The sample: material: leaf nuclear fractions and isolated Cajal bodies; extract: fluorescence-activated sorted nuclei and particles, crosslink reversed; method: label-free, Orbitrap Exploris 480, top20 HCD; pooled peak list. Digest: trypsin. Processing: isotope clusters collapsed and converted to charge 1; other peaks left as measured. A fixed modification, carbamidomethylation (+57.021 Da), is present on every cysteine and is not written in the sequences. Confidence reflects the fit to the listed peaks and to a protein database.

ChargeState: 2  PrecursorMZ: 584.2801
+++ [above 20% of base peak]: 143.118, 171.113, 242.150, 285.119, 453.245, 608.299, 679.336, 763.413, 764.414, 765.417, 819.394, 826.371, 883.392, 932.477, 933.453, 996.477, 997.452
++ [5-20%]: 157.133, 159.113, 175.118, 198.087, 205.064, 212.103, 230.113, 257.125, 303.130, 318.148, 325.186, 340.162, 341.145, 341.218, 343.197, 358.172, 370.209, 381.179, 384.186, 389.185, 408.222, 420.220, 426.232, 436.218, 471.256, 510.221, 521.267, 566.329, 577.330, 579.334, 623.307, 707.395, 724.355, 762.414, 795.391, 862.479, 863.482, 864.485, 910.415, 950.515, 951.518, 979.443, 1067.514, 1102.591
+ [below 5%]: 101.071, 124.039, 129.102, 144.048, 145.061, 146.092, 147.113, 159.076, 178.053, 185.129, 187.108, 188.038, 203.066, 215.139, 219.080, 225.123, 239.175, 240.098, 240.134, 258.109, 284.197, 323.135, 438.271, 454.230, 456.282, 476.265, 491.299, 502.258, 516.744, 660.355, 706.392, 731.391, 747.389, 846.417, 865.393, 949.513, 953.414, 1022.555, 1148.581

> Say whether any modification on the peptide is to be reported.
Yes, record oxidation on M10.

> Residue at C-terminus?
Residue: lysine (K).

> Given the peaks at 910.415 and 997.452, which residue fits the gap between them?
They sit 87.037 apart, and that matches serine (S) (residue mass 87.032).

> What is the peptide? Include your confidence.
{"AVSDATIESM(+15.99)K": 0.99}

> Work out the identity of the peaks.
147.113 y1+
381.179 y3+
510.221 y4+
623.307 y5+
724.355 y6+
795.391 y7+
910.415 y8+
997.452 y9+
171.113 b2+
129.102 y1-H2O+
660.355 y6-CH4SO+
731.391 y7-CH4SO+
846.417 y8-CH4SO+
933.453 y9-CH4SO+
979.443 y9-H2O+
240.134 b3-H2O+
143.118 a2+